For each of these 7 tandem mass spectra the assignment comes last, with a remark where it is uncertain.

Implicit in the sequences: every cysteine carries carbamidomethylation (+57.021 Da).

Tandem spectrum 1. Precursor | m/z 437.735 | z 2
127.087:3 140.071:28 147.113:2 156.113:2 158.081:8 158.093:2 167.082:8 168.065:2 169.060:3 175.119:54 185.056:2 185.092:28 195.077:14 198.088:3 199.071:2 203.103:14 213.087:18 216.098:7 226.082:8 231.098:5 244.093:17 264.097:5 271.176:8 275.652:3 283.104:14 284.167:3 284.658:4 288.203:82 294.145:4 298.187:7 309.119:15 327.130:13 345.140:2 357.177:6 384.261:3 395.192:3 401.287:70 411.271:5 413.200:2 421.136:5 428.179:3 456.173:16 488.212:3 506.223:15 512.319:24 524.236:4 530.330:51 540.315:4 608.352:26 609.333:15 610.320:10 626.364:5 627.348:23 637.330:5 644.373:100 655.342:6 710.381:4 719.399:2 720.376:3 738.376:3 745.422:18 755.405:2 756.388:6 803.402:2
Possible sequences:
#1 ETNELLR [98%]
Neutral mass: 873.455 Da
Ions assigned: 158.093 y1-NH3; 175.119 y1; 198.088 internal-TN-H2O; 203.103 a2; 213.087 b2-H2O; 216.098 internal-TN; 226.082 internal-NE-H2O; 231.098 b2; 244.093 internal-NE; 271.176 y2-NH3; 288.203 y2; 327.130 b3-H2O; 345.140 b3; 357.177 internal-NEL; 384.261 y3-NH3; 401.287 y3; 456.173 b4-H2O; 512.319 y4-H2O; 530.330 y4; 626.364 y5-H2O; 627.348 y5-NH3; 644.373 y5; 745.422 y6

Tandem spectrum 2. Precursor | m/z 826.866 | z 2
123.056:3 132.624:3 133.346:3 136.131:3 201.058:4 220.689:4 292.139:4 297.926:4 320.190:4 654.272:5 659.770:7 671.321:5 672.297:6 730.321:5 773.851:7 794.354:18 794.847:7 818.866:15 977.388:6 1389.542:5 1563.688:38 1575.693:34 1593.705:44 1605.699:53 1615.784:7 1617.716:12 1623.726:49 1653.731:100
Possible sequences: unassigned
Neutral mass: 1651.717 Da

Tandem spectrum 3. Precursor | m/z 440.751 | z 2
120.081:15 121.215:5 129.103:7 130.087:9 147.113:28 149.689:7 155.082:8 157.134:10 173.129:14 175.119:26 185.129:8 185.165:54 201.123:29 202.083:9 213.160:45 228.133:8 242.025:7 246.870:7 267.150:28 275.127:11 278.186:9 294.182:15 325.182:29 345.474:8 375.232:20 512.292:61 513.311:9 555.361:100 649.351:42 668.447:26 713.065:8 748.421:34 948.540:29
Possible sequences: no confident match
Neutral mass: 879.487 Da

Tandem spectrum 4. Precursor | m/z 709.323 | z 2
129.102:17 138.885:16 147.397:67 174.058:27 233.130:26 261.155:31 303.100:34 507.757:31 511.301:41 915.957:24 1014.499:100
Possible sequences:
#1 [Acetyl]-METPYQNHIDK [65%]
Neutral mass: 1416.631 Da
Ions assigned: 129.102 y1-H2O; 174.058 b1; 303.100 b2; 507.757 y8++; 1014.499 y8

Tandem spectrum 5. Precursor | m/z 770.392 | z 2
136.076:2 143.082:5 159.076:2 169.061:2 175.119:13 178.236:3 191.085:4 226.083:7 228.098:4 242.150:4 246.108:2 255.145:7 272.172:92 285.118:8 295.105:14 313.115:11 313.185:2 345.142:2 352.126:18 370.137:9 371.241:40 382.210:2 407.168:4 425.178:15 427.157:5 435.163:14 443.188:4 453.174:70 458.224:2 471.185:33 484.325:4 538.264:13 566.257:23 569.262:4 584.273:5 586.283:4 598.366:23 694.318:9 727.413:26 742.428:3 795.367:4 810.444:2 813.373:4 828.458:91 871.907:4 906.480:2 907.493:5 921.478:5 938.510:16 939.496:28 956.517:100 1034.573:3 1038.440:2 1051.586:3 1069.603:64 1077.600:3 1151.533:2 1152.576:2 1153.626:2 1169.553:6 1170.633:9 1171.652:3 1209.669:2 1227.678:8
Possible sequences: unknown
Neutral mass: 1538.769 Da

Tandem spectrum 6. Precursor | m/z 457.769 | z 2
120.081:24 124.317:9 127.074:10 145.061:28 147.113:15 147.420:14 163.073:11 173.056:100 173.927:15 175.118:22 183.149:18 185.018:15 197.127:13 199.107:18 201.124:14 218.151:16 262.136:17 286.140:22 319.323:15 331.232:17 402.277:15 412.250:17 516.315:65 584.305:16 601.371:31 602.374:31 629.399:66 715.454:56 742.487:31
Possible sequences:
#1 DGLLEVLR [70%]
Neutral mass: 913.523 Da
Ions assigned: 145.061 a2; 173.056 b2; 175.118 y1; 286.140 b3; 516.315 y4; 629.399 y5; 742.487 y6

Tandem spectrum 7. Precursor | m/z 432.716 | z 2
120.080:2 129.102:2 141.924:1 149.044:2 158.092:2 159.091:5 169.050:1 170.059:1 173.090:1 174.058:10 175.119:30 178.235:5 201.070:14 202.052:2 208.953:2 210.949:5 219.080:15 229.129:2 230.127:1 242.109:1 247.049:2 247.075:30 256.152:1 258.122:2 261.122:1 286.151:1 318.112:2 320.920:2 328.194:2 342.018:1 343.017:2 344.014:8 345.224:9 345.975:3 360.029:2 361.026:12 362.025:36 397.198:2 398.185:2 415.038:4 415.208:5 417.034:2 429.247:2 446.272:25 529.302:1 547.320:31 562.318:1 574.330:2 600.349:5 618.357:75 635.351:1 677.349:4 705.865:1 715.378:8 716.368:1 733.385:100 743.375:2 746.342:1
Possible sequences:
#1 MDATTGLR [95%]
Protein: Nuclear pore protein (LOC113493212, A0A7E5VEY7)
Neutral mass: 863.417 Da
Ions assigned: 158.092 y1-NH3; 175.119 y1; 219.080 a2; 247.075 b2; 318.112 b3; 345.224 y3; 429.247 y4-NH3; 446.272 y4; 547.320 y5; 600.349 y6-H2O; 618.357 y6; 715.378 y7-H2O; 733.385 y7

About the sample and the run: The study's record names Spodoptera frugiperda and Trichoplusia ni. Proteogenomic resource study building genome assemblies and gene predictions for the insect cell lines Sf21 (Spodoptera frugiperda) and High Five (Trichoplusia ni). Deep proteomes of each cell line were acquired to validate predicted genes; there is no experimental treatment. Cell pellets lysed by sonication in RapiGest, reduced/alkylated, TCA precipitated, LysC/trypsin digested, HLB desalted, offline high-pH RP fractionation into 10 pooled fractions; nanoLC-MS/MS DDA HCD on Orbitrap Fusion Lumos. Digestion was done with trypsin. Processing: isotope clusters collapsed and converted to charge 1; other peaks left as measured.